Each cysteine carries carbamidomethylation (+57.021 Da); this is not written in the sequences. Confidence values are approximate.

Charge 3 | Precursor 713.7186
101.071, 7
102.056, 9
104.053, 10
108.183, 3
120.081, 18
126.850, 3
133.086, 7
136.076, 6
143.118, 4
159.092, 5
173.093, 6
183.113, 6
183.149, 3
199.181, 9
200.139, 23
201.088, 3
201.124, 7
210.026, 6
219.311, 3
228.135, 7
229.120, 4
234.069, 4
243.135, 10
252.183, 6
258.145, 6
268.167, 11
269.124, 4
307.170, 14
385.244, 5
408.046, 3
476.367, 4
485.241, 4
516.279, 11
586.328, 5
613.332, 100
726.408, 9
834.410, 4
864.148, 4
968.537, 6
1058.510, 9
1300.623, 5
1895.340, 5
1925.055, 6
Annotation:
* 101.071 = Q immonium
* 102.056 = E immonium
* 104.053 = M immonium
* 173.093 = b(2)
* 200.139 = int. VQ-CO
* 201.124 = int. LD-CO
* 228.135 = int. VQ
* 229.120 = int. LD
* 243.135 = int. LE
* 268.167 = b(3)-H2O
* 307.170 = y(6)++
* 385.244 = b(4)
* 516.279 = y(5)
* 613.332 = y(6)
* 726.408 = y(7)
* 968.537 = y(9)
* 1058.510 = b(10)
* 1300.623 = b(12)
Proposed sequence: ATLVQALDDMLEILPPGQSK, probability 90%
PTMs: none | Calculated mass: 2138.1293 Da | Mass error: +2.2 ppm | Backbone bonds with an ion: 8 of 19 | Stretches of unproven order: A1-T2, L3-V4, Q5-M10, P16-K20

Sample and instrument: organism=Marchantia polymorpha. Digestion of the proteins employed trypsin. Setup: Q Exactive, HCD.